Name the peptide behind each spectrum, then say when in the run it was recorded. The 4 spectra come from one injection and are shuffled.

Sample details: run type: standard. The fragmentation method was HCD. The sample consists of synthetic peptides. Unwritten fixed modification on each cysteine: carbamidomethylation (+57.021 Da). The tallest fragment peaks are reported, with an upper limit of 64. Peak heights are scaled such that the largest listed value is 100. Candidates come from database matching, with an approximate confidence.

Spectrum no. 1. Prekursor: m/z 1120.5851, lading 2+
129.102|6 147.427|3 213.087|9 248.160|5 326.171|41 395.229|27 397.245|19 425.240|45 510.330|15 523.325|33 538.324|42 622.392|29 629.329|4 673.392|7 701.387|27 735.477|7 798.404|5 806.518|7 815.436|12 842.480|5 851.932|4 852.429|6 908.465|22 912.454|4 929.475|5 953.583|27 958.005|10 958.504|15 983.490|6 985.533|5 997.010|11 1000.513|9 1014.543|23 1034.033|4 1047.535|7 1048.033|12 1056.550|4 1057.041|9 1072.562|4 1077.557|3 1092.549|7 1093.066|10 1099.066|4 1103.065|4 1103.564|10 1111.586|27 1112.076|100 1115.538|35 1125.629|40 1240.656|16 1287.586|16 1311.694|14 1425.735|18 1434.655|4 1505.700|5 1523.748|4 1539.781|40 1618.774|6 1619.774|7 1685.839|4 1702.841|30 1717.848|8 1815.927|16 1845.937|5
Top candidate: PDLVLYNNADGDFAIVKFTK, confident
Peak assignments:
* 129.102 = y1-H2O
* 213.087 = b2
* 248.160 = y2
* 326.171 = b3
* 395.229 = y3
* 397.245 = a4
* 425.240 = b4
* 510.330 = a5
* 523.325 = y4
* 538.324 = b5
* 622.392 = y5
* 673.392 = a6
* 701.387 = b6
* 735.477 = y6
* 798.404 = b7-NH3
* 806.518 = y7
* 815.436 = b7
* 851.932 = y15 2+
* 852.429 = y15 2+ 13C
* 908.465 = y16 2+
* 912.454 = b8-NH3
* 929.475 = b8
* 953.583 = y8
* 958.005 = y17 2+
* 958.504 = y17 2+ 13C
* 983.490 = b9-NH3
* 997.010 = b18 2+
* 1000.513 = b9
* 1014.543 = y18 2+
* 1047.535 = b19 2+
* 1048.033 = b19 2+ 13C
* 1111.586 = prec-H2O 2+
* 1112.076 = prec-NH3 2+
* 1115.538 = b10
* 1125.629 = y10
* 1240.656 = y11
* 1287.586 = b12
* 1311.694 = y12
* 1425.735 = y13
* 1434.655 = b13
* 1505.700 = b14
* 1539.781 = y14
* 1618.774 = b15
* 1619.774 = b15 13C
* 1702.841 = y15
* 1717.848 = b16
* 1815.927 = y16
* 1845.937 = b17
tR = 48.3 min

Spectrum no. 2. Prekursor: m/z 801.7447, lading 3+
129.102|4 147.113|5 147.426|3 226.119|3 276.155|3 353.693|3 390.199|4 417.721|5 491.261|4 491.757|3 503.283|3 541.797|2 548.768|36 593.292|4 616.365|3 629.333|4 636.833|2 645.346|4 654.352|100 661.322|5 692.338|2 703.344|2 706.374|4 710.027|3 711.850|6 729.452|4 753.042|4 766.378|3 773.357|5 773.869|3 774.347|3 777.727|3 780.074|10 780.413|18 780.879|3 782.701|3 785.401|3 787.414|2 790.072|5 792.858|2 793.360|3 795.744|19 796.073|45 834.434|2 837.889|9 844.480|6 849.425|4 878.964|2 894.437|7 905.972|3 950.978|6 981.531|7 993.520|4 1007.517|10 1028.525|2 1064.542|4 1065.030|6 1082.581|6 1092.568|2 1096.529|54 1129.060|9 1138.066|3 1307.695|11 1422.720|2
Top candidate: GNRQHLQFDPQTHDLLLNEK, confident
Peak assignments:
* 129.102 = y1-H2O
* 147.113 = y1
* 226.119 = internal-PQ
* 276.155 = y2
* 353.693 = b6 2+
* 390.199 = y3
* 417.721 = b7 2+
* 491.261 = b8 2+
* 503.283 = y4
* 541.797 = y9 2+
* 548.768 = b9 2+
* 593.292 = b5
* 616.365 = y5
* 645.346 = y11-H2O 2+
* 654.352 = y11 2+
* 661.322 = b11 2+
* 692.338 = internal-PQTHDL
* 706.374 = b6
* 711.850 = b12 2+
* 729.452 = y6
* 785.401 = y13 2+
* 795.744 = prec-H2O 3+
* 796.073 = prec-NH3 3+
* 834.434 = b7
* 837.889 = b14 2+
* 844.480 = y7
* 849.425 = y14 2+
* 894.437 = b15 2+
* 905.972 = y15 2+
* 950.978 = b16 2+
* 981.531 = y8
* 1007.517 = b17 2+
* 1064.542 = b18 2+
* 1082.581 = y9
* 1096.529 = b9
* 1129.060 = b19 2+
* 1307.695 = y11
* 1422.720 = y12
tR = 32.8 min

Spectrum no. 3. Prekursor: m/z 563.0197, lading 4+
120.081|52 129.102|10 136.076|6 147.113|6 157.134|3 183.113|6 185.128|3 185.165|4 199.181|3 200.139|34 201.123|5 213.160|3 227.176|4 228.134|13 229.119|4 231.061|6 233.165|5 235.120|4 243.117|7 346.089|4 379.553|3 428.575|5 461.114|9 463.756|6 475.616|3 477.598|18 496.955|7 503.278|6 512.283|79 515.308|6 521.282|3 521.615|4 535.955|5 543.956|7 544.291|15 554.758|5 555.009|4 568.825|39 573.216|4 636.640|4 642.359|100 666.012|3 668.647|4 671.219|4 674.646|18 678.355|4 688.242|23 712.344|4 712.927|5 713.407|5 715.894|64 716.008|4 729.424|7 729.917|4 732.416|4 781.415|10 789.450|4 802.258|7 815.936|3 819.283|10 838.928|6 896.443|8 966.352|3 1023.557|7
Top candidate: NLDDDDMFFLPHSVKEQAK, confident
Peak assignments:
* 120.081 = F immonium
* 129.102 = y1-H2O
* 147.113 = y1
* 200.139 = a2
* 201.123 = y2-NH3
* 228.134 = b2
* 229.119 = internal-LD
* 231.061 = internal-DD
* 235.120 = internal-PH
* 346.089 = internal-DDD
* 379.553 = y10 3+
* 428.575 = y11 3+
* 461.114 = internal-DDDD
* 463.756 = y8 2+
* 477.598 = y12 3+
* 503.278 = y9-H2O 2+
* 512.283 = y9 2+
* 521.282 = y13 3+
* 521.615 = y13 3+ 13C
* 568.825 = y10 2+
* 573.216 = b5
* 642.359 = y11 2+
* 671.219 = b6-NH3
* 674.646 = y17 3+
* 678.355 = internal-PHSVKE
* 688.242 = b6
* 712.344 = y18 3+
* 715.894 = y12 2+
* 781.415 = y13 2+
* 789.450 = y7
* 802.258 = b7-NH3
* 819.283 = b7
* 838.928 = y14 2+
* 896.443 = y15 2+
* 966.352 = b8
* 1023.557 = y9
tR = 42.0 min

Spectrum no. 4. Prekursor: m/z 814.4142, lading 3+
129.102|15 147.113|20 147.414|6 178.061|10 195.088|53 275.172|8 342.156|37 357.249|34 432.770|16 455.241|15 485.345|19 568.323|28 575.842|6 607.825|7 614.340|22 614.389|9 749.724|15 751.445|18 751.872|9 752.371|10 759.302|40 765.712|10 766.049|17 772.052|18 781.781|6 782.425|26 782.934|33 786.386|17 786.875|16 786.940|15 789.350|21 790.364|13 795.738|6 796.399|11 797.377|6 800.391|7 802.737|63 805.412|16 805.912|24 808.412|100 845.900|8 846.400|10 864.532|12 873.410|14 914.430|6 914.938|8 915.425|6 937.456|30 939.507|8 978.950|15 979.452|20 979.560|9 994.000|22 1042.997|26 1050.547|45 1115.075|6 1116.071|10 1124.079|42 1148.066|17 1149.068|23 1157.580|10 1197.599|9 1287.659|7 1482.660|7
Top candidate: GHFLLKQDCDTFDLHEKPLK, confident
Peak assignments:
* 129.102 = y1-H2O
* 147.113 = y1
* 195.088 = b2
* 342.156 = b3
* 357.249 = y3
* 432.770 = y7 2+
* 455.241 = b4
* 485.345 = y4
* 568.323 = b5
* 614.340 = y10 2+
* 614.389 = y5
* 749.724 = y18 3+
* 751.445 = y6
* 751.872 = y12 2+
* 752.371 = y12 2+ 13C
* 789.350 = b13 2+
* 808.412 = prec-H2O 3+
* 845.900 = b14 2+
* 846.400 = b14 2+ 13C
* 864.532 = y7
* 873.410 = y14 2+
* 914.430 = b15 2+
* 914.938 = b15 2+ 13C
* 937.456 = y15 2+
* 939.507 = b8
* 978.950 = b16 2+
* 979.452 = b16 2+ 13C
* 979.560 = y8
* 994.000 = y16 2+
* 1042.997 = b17 2+
* 1050.547 = y17 2+
* 1115.075 = y18-H2O 2+
* 1124.079 = y18 2+
* 1148.066 = b19 2+
tR = 32.3 min